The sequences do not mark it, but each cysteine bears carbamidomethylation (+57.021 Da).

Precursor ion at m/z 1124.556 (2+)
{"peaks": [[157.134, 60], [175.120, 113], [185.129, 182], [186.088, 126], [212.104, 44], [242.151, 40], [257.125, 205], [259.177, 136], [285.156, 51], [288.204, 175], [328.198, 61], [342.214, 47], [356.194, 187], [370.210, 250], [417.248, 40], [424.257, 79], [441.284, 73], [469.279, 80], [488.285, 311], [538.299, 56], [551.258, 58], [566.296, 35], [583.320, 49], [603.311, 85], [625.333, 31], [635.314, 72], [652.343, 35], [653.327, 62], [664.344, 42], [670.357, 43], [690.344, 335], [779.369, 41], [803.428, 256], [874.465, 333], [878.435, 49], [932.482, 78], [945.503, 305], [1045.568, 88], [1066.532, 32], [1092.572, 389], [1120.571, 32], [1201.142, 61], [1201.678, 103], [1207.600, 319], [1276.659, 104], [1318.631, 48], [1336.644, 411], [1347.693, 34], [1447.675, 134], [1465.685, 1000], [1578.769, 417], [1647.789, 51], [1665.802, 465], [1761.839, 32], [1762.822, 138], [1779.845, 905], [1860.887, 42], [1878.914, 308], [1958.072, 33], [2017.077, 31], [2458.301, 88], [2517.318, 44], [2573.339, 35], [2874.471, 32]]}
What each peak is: y1 175.120 | y2 288.204 | y3 417.248 | y4 488.285 | y5 603.311 | y6 690.344 | y7 803.428 | y8 874.465 | y9 945.503 | y10 1092.572 | y11 1207.600 | y12 1336.644 | y13 1465.685 | y14 1578.769 | y15 1665.802 | y16 1779.845 | y17 1878.914 | b2 185.129 | b3 242.151 | b4 370.210 | b5 469.279 | b6 583.320 | b7 670.357 | y12-H2O 1318.631 | y13-H2O 1447.675 | y15-H2O 1647.789 | y16-H2O 1761.839 | y16-NH3 1762.822 | y17-H2O 1860.887 | b6-NH3 566.296 | b7-H2O 652.343 | b7-NH3 653.327 | a2 157.134 | a4 342.214 | a5 441.284 | GQ internal 186.088 | AGQ internal 257.125 | GQV internal 285.156 | AGQV internal 356.194
Peptide call: IAGQVNSIEEDFAALSDAELR, confident, 99%
Elemental formula: C96H154N26O36; Bond coverage: 19 of 20; Source protein: Protein translocase subunit SecA (secA, A0ABY3Z7G9); Protein positions: 22-42; Measured neutral mass: 2247.097 Da; Residues whose order the peaks leave open: I1-A2

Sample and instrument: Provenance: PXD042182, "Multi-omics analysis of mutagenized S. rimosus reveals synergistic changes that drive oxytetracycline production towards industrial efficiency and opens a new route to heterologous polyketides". organism=Streptomyces rimosus subsp. rimosus. Sample details: material: cells. The proteins were cleaved with trypsin. Instrument of acquisition: Q Exactive HF. The peak lists were processed by MaxQuant, which moves fragments of known charge to their 1+ m/z.